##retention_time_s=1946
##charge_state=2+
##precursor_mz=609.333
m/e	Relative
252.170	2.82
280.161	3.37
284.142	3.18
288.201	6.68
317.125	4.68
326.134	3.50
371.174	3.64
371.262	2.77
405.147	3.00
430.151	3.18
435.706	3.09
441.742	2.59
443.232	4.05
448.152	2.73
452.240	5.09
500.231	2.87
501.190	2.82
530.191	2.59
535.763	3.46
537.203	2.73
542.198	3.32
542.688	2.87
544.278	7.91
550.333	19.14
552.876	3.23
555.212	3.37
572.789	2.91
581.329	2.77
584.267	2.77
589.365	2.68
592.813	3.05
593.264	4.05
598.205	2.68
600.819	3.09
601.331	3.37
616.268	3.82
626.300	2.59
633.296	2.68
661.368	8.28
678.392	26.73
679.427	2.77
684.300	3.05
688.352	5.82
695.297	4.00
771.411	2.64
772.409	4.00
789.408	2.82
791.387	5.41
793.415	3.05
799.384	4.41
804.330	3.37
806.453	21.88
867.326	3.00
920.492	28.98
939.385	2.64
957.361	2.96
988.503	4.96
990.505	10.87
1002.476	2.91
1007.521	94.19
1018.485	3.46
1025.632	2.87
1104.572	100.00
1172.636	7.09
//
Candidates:
1. LPSNQQYVIR (very high)
Modified residues: none; Theoretical neutral mass: 1216.6564 Da; Explained intensity: 66%; Protein match: Uncharacterized protein LOC113058201 (LOC113058201, A0A6P6LAU8); Location: 195-204; Observed mass: 1216.651 Da
Annotated peaks:
m/z 280.161: b3-H2O
m/z 288.201: y2
m/z 452.240: y7-NH3²⁺
m/z 544.278: y9-NH3²⁺
m/z 550.333: y4
m/z 600.819: precursor-NH3²⁺
m/z 661.368: y5-NH3
m/z 678.392: y5
m/z 806.453: y6
m/z 920.492: y7
m/z 990.505: y8-NH3
m/z 1007.521: y8
m/z 1104.572: y9

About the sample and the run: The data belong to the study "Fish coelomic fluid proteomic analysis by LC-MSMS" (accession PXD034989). Protease for the digest: trypsin. Analysis was carried out on timsTOF Pro.